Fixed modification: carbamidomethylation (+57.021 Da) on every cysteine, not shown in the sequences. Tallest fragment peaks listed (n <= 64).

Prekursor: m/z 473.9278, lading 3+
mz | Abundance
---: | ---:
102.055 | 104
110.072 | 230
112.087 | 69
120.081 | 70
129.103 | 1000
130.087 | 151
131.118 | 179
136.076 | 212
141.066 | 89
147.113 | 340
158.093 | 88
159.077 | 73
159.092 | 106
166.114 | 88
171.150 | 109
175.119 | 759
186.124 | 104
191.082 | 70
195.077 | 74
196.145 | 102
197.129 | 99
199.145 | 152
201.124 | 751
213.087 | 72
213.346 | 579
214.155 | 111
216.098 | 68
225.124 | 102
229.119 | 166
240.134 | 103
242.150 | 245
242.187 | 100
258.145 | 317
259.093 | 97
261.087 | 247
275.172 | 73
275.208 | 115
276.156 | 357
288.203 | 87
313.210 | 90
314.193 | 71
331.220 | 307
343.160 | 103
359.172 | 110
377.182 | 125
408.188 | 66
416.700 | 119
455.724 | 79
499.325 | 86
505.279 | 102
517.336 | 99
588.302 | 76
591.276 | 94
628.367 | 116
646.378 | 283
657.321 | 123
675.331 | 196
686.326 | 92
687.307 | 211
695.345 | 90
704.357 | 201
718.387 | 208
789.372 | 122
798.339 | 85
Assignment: SGLKDSSVEELKK
Probability: 99%
PTMs: none
Calculated mass: 1418.7617 Da
Precursor error: -0.1 ppm
Share of listed intensity explained: 28%
Cleavages seen: 7 of 12
Source protein: RNA polymerase II-associated protein 3 (RPAP3, Q9H6T3)
Protein's organism: Homo sapiens
Peaks accounted for: 102.055 imm(E), 129.103 y1-H2O, 130.087 y1-NH3, 147.113 y1, 240.134 b3-H2O, 258.145 b3, 275.208 y2, 499.325 y4-H2O, 517.336 y4, 588.302 b6, 628.367 y5-H2O, 646.378 y5, 657.321 b7-H2O, 675.331 b7

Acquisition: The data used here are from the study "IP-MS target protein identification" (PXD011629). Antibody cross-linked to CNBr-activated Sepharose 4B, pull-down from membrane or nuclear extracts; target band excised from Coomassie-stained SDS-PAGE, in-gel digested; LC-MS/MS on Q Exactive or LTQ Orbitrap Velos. The protease here was trypsin. Fragmentation | HCD.